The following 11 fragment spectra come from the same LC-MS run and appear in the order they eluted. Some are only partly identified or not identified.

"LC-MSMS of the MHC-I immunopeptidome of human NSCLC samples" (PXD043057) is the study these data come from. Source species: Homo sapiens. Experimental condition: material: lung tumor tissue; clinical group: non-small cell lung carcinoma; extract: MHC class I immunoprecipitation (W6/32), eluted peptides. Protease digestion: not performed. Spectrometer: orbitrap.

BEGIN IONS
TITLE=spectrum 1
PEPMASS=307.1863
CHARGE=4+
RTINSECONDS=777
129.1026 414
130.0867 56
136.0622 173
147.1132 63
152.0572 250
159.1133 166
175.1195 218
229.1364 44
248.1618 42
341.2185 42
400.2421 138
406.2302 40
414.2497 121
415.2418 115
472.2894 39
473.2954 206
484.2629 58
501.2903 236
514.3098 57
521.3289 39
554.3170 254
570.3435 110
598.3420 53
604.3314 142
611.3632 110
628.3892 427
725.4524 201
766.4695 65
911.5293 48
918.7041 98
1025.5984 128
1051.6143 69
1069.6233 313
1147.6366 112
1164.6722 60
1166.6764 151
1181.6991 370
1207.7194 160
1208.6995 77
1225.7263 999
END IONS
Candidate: RSRTPPVTRR - high
Modified residues: none
Matched intensity: 46%
Precursor neutral mass: 1224.716 Da
Order not shown by the fragments: S2-R3, P6-R9
Peak identities: y_1 +R at 175.1195; y_5 at 628.3892; y_9 at 1069.6233; b_3 +RSR at 400.2421; b_4 +T at 501.2903; b_5 +P at 598.3420; b_9 at 1051.6143; y_3-NH3 at 415.2418; y_4-NH3 at 514.3098; y_5-NH3 at 611.3632; b_4-NH3 at 484.2629; a_4 at 473.2954; precursor at 1225.7263

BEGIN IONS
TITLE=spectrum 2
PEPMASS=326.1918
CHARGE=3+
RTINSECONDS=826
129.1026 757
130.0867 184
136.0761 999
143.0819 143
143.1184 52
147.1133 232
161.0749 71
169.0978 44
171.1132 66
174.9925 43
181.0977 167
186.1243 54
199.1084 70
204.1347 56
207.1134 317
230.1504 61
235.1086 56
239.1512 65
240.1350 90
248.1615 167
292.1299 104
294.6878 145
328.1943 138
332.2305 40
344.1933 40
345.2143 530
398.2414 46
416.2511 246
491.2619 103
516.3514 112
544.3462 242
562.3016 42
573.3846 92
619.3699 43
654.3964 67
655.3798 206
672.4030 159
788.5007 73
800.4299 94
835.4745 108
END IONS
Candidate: GMSGKAIKGK - fairly high
Modified residues: none
Matched intensity: 25%
Precursor neutral mass: 975.554 Da
Order not shown by the fragments: G1-M2, S3-K5, A6-I7
Peak identities: y_1 +K at 147.1133; y_2 +G at 204.1347; y_3 +K at 332.2305; y_5 +AI at 516.3514; y_8 +SGK at 788.5007; y_1-H2O at 129.1026; y_1-NH3 at 130.0867; y_2-H2O at 186.1243; a_2 at 161.0749

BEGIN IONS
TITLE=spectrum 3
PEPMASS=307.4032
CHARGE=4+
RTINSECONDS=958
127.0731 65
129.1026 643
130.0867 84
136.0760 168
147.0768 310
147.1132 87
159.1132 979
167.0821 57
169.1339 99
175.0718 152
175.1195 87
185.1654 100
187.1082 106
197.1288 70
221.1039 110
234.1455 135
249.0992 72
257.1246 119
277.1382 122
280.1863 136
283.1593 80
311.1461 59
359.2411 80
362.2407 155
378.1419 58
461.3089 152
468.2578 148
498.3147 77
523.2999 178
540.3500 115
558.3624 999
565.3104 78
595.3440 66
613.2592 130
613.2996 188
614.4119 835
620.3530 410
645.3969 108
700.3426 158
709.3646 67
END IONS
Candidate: EEHPNPGKRY - low
Precursor neutral mass: 1225.584 Da
Peak identities: y_4 at 523.2999; y_5 +P at 620.3530; b_3-H2O at 378.1419; imm Y at 136.0760

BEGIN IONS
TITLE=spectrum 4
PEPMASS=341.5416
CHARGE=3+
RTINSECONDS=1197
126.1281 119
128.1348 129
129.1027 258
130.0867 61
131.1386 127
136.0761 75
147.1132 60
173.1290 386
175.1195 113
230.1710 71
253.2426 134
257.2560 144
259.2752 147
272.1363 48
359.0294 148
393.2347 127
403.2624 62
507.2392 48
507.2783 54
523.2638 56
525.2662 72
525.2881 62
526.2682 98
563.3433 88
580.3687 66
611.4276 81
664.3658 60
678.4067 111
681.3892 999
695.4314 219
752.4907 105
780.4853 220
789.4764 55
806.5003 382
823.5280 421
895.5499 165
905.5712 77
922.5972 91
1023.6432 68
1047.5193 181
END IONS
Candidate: AVRPPAAAAAK - low
Precursor neutral mass: 1021.603 Da
Peak identities: y_1 +K at 147.1132; y_1-H2O at 129.1027; y_1-NH3 at 130.0867

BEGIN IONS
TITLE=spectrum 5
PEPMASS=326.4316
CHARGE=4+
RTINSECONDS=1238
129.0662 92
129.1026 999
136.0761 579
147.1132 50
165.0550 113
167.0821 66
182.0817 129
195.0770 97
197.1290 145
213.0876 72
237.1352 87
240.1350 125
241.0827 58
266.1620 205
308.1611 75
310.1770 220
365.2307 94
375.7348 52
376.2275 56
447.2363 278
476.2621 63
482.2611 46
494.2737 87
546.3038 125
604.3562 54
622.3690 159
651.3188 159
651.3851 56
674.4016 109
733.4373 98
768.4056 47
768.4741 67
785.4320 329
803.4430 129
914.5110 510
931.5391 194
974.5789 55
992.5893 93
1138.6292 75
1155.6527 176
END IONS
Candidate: EEIKEKVHKY - high
Modified residues: none
Matched intensity: 54%
Precursor neutral mass: 1301.697 Da
Order not shown by the fragments: E1-I3
Peak identities: y_1 +Y at 182.0817; y_2 +K at 310.1770; y_3 +H at 447.2363; y_4 +V at 546.3038; y_5 +K at 674.4016; y_6 +E at 803.4430; y_7 +K at 931.5391; y_6-H2O at 785.4320; y_7-NH3 at 914.5110; y_9-H2O at 1155.6527; b_2-H2O at 241.0827; b_4-H2O at 482.2611; internal-VH at 237.1352; internal-HK at 266.1620; internal-KVH at 365.2307; internal-EKVH at 494.2737; imm Y at 136.0761

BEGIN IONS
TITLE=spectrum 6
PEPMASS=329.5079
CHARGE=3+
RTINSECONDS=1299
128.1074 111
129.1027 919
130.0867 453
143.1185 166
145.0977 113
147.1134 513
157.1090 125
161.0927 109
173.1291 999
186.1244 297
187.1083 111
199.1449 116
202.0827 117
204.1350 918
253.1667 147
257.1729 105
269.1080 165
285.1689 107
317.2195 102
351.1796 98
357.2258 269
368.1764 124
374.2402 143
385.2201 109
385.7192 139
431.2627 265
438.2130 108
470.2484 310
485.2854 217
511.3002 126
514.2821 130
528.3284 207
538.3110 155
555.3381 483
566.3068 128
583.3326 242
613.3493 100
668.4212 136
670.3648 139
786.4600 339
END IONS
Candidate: ATSNVHMVK - fairly high
Modified residues: none
Matched intensity: 23%
Precursor neutral mass: 985.502 Da
Order not shown by the fragments: A1-N4, H6-V8
Peak identities: y_1 +K at 147.1134; y_4 +HMV at 514.2821; y_5 +V at 613.3493; y_1-H2O at 129.1027; y_1-NH3 at 130.0867; a_2 at 145.0977
Apparently also in the isolation window: SIRQAGGIGK (3+, m/z 329.53): y_2 at 204.1350; y_3 at 317.2195; b_3 at 357.2258; y_4 at 374.2402; y_5 at 431.2627; b_4 at 485.2854; b_7 at 670.3648; y_8 at 786.4600

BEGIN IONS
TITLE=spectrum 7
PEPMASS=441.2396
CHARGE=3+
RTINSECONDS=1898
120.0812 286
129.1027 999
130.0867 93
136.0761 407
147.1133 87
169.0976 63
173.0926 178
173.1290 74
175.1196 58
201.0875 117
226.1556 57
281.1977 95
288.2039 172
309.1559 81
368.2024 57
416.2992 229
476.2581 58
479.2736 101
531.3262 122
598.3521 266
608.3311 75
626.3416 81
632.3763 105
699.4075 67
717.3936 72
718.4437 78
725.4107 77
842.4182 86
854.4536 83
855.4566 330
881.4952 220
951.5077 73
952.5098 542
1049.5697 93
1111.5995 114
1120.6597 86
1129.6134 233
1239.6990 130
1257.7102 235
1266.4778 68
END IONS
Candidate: (pyro)-QM(ox)RKFTDIRK - fairly high
Modified residues: cyclisation to pyroglutamate on the N-terminus and oxidation on M2
Matched intensity: 36%
Precursor neutral mass: 1320.697 Da
Order not shown by the fragments: Q1-F5, I8-R9
Peak identities: y_1 +K at 147.1133; y_3 +IR at 416.2992; y_4 +D at 531.3262; y_5 +T at 632.3763; y_1-H2O at 129.1027; y_1-NH3 at 130.0867; b_4-CH4SO at 479.2736; b_5-CH4SO at 626.3416; b_7-CH4SO at 842.4182; b_9-CH4SO at 1111.5995; imm F at 120.0812

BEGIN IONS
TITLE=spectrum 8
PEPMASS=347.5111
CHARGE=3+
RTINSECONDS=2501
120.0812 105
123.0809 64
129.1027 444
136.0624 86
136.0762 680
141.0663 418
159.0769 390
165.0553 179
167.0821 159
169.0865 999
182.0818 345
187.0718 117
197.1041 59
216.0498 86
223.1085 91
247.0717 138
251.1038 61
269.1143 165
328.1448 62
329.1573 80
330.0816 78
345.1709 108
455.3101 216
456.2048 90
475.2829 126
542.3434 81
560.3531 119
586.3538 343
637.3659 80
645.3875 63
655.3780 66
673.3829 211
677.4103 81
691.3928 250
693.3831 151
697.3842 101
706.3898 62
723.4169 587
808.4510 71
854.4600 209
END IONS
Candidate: GEMGRLKSY - high
Modified residues: none
Matched intensity: 38%
Precursor neutral mass: 1039.511 Da
Order not shown by the fragments: G1-E2, G4-K7
Peak identities: y_1 +Y at 182.0818; y_2 +S at 269.1143; y_6 at 723.4169; y_7 +M at 854.4600; b_2 +GE at 187.0718; y_2-H2O at 251.1038; y_6-NH3 at 706.3898; a_2 at 159.0769; internal-MGR at 345.1709; internal-GRLK at 455.3101; imm Y at 136.0762

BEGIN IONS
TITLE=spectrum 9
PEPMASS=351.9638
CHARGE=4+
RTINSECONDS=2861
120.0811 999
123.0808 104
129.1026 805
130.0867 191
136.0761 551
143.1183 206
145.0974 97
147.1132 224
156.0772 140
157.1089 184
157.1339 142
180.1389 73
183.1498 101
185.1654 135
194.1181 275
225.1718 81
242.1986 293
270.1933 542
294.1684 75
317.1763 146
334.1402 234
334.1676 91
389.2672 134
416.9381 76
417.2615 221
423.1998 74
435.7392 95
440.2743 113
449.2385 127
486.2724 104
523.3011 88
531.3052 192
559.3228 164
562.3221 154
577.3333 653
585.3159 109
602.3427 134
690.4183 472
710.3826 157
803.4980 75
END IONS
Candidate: RLFNAIIHRHK - high
Modified residues: none
Matched intensity: 61%
Precursor neutral mass: 1403.826 Da
Order not shown by the fragments: R1-L2, R9-H10
Peak identities: y_1 +K at 147.1132; y_3 +RH at 440.2743; y_4 +H at 577.3333; y_5 +I at 690.4183; y_6 +I at 803.4980; b_2 +RL at 270.1933; b_3 +F at 417.2615; b_4 +N at 531.3052; b_5 +A at 602.3427; y_1-H2O at 129.1026; y_1-NH3 at 130.0867; y_4-H2O at 559.3228; b_5-NH3 at 585.3159; a_2 at 242.1986; a_3 at 389.2672; internal-HR at 294.1684; imm F at 120.0811

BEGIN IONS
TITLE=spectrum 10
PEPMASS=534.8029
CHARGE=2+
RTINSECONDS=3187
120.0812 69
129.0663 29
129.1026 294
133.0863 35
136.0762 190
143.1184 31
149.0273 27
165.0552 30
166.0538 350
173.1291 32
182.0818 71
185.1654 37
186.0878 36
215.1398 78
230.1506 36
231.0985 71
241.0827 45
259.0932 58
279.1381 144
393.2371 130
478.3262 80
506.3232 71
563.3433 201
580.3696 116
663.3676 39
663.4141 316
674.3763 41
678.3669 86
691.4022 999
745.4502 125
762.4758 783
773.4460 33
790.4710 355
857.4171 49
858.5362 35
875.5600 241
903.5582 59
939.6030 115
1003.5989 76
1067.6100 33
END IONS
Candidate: RVHIGQVIM(ox) - high
Modified residues: oxidation on M9
Matched intensity: 64%
Precursor neutral mass: 1067.591 Da
Order not shown by the fragments: R1-H3
Peak identities: y_1 +M(ox) at 166.0538; y_2 +I at 279.1381; b_3 +RVH at 393.2371; b_4 +I at 506.3232; b_5 +G at 563.3433; b_6 +Q at 691.4022; b_7 +V at 790.4710; b_8 +I at 903.5582; y_2-CH4SO at 215.1398; b_6-NH3 at 674.3763; b_7-NH3 at 773.4460; a_4 at 478.3262; a_7 at 762.4758; a_8 at 875.5600; internal-GQ at 186.0878

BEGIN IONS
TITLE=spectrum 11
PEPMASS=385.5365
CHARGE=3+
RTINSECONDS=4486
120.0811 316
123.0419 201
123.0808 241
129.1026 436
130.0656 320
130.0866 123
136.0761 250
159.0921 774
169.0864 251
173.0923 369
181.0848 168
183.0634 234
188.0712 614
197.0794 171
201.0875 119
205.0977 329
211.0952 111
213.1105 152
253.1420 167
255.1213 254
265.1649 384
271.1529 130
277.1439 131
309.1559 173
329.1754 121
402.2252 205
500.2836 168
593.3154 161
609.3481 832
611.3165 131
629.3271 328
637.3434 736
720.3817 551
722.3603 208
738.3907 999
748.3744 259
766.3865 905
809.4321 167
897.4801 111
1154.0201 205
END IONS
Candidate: AEIRETHLW - fairly high
Modified residues: none
Matched intensity: 13%
Precursor neutral mass: 1153.588 Da
Order not shown by the fragments: A1-E2, I3-L8
Peak identities: y_1 +W at 205.0977; b_2 +AE at 201.0875; a_2 at 173.0923; imm W at 159.0921